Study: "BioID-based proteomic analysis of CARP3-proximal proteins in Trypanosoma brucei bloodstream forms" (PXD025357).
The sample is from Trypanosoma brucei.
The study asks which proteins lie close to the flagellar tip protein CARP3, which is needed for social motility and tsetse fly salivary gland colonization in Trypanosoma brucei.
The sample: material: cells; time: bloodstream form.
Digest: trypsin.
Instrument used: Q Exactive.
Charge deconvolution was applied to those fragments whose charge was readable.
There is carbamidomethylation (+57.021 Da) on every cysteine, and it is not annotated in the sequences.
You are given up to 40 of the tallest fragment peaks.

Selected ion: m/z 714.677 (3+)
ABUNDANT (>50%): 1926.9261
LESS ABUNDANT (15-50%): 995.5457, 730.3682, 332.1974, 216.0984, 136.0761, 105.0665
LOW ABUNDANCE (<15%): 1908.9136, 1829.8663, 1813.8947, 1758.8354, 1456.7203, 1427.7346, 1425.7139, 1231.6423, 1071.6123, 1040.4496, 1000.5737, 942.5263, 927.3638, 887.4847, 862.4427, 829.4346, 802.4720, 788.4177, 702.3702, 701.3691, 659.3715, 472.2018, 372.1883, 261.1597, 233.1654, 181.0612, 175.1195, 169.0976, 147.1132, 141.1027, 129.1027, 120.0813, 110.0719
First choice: SQPASTDSHCALVEELIER, 99%
Chemical formula: C88H144N26O34S
Intensity explained: 47%
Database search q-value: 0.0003
Source protein: Uncharacterized protein (Tb04.3I12.90, Q583G4)
Residues: 156-174
Protein's organism: Trypanosoma brucei
Neutral mass: 2141.009 Da
Order not shown by the fragments: S1-Q2, S5-H9, E15-E18
Ions assigned: {"imm H": 110.0719, "int PA-28": 141.1027, "int PA": 169.0976, "y1": 175.1195, "b2": 216.0984, "int PASTD": 472.2018, "y5": 659.3715, "y6": 788.4177, "y7": 887.4847, "y8": 1000.5737, "y9": 1071.6123, "y10": 1231.6423, "y15": 1758.8354, "y16": 1829.8663, "y17-18": 1908.9136, "y17": 1926.9261}